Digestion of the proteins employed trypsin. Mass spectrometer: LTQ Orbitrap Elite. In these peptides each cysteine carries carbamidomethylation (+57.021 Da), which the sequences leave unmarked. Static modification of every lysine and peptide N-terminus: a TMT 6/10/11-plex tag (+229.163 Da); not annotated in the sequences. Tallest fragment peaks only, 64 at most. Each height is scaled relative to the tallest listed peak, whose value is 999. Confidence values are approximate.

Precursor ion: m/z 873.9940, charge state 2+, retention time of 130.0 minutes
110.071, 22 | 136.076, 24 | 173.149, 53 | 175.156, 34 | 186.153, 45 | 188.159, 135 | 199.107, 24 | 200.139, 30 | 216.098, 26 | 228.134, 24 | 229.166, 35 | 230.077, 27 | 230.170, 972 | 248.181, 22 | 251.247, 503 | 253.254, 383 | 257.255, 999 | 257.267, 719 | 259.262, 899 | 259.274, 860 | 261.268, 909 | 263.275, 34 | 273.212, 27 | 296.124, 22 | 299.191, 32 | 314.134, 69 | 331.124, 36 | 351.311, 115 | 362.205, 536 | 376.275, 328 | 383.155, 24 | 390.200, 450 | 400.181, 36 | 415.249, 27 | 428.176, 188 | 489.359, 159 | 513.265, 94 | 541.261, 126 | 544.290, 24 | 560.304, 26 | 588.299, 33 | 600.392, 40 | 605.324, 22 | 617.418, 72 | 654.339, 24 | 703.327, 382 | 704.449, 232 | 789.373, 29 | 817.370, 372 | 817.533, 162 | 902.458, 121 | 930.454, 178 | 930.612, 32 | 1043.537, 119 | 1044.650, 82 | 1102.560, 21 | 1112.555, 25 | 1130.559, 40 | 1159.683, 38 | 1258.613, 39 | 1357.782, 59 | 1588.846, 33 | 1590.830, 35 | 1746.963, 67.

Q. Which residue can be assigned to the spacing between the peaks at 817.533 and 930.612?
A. The spacing comes out at 113.079. That corresponds to leucine or isoleucine (L/I), residue mass 113.084.

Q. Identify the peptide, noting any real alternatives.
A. CPTDNILSQIK, 99%

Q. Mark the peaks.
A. 376.275 is y_1; 489.359 is y_2; 617.418 is y_3; 704.449 is y_4; 817.533 is y_5; 930.612 is y_6; 1159.683 is y_8; 1357.782 is y_10; 390.200 is b_1; 588.299 is b_3; 703.327 is b_4; 817.370 is b_5; 930.454 is b_6; 1043.537 is b_7; 1130.559 is b_8; 600.392 is y_3-NH3; 1112.555 is b_8-H2O; 362.205 is a_1; 560.304 is a_3; 789.373 is a_5; 902.458 is a_6; 296.124 is internal PTD-H2O; 314.134 is internal PTD; 331.124 is internal TDN; 428.176 is internal PTDN; 541.261 is internal PTDNI; 230.170 is cleaved tag

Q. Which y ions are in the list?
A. y1, y2, y3, y4, y5, y6, y8 and y10.

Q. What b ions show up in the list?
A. b1, b3, b4, b5, b6, b7 and b8.

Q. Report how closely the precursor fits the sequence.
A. Computed m/z 873.9949, giving -1.0 ppm error.

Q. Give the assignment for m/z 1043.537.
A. m/z 1043.537 is b_7: the first 7 residues (CPTDNIL), charge 1+.